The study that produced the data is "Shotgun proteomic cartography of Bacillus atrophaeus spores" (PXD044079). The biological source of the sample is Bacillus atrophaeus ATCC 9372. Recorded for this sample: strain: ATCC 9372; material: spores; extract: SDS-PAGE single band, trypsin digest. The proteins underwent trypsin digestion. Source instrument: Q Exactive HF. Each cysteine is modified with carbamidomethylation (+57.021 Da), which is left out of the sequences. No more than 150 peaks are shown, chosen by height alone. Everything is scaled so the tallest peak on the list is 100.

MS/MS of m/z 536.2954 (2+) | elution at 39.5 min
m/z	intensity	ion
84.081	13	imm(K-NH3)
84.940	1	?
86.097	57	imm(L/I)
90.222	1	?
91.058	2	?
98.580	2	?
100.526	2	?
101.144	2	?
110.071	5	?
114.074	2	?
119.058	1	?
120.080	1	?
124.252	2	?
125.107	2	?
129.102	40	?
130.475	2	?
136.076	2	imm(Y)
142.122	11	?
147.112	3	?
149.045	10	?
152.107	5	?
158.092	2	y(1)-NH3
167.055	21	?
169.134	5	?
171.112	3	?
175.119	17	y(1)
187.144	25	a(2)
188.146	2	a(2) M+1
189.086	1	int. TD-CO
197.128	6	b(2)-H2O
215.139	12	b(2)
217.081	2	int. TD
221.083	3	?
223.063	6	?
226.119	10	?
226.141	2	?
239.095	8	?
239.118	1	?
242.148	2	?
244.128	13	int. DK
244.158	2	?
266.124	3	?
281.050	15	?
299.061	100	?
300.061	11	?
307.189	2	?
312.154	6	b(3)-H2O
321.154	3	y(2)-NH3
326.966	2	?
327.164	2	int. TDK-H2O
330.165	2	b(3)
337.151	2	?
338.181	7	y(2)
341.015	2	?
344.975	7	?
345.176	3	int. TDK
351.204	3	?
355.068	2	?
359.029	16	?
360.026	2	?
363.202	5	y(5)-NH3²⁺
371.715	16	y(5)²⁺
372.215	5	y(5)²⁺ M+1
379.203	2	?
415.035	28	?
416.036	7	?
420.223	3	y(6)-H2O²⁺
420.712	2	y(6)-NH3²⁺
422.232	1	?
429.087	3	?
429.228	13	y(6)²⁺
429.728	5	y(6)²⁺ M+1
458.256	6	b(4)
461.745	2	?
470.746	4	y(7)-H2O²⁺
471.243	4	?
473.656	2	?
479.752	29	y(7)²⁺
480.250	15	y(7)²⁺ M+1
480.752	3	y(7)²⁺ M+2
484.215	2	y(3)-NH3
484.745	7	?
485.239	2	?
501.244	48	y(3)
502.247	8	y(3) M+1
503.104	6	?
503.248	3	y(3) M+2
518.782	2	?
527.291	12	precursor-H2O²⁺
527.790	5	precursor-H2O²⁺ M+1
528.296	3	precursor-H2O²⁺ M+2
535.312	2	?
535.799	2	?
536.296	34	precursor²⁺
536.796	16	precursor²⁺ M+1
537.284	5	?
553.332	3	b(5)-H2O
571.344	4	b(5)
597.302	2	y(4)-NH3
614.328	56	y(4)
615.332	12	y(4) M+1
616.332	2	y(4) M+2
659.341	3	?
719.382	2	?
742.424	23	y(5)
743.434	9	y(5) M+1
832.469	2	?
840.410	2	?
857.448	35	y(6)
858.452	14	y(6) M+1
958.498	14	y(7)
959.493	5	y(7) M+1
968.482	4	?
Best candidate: LTDKIYYR
Certainty: 0.99
Molecular formula: C50H78N12O14; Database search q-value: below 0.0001; Measured neutral mass: 1070.576 Da; Order not fixed by the main ion series: none